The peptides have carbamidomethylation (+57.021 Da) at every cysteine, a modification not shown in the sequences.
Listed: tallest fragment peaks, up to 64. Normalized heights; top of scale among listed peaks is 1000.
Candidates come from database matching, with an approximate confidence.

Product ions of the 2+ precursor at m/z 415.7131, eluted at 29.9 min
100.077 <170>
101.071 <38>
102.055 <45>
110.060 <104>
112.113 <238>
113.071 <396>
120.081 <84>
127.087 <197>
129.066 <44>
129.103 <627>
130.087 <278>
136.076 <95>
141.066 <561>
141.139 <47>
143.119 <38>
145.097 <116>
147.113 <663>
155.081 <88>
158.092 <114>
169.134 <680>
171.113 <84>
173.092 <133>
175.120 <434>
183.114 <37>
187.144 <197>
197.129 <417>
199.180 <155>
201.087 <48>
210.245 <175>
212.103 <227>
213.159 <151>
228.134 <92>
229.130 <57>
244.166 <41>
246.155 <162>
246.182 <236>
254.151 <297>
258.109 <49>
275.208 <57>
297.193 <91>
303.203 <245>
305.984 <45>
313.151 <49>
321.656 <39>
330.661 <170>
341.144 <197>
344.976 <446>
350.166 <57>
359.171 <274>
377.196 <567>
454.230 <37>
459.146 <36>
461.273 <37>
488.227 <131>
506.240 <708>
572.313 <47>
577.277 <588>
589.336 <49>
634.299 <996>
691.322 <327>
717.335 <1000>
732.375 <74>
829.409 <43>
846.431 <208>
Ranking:
1. (+26.02)-LGGAEMAR	moderate, 70%
Labelled peaks: {"GA-CO internal": 101.071, "E immonium": 102.055, "a1": 112.113, "GA internal": 129.066, "y1-NH3": 158.092, "a2": 169.134, "AE-CO internal": 173.092, "y1": 175.120, "b2": 197.129, "AE internal": 201.087, "y2-NH3": 229.130, "y2": 246.155, "b3": 254.151, "GAE internal": 258.109, "y3": 377.196, "b5": 454.230, "y4-H2O": 488.227, "y4": 506.240, "y5": 577.277, "y6": 634.299, "y7": 691.322}

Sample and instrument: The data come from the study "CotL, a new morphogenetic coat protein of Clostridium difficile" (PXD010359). The sample was obtained from Clostridioides difficile 630. Experimental condition: strain: 630; material: spores; extract: total spore proteins, urea 8 M. Enzyme used for proteolysis: trypsin. For these measurements the instrument was Q Exactive HF and fragmentation was done by HCD.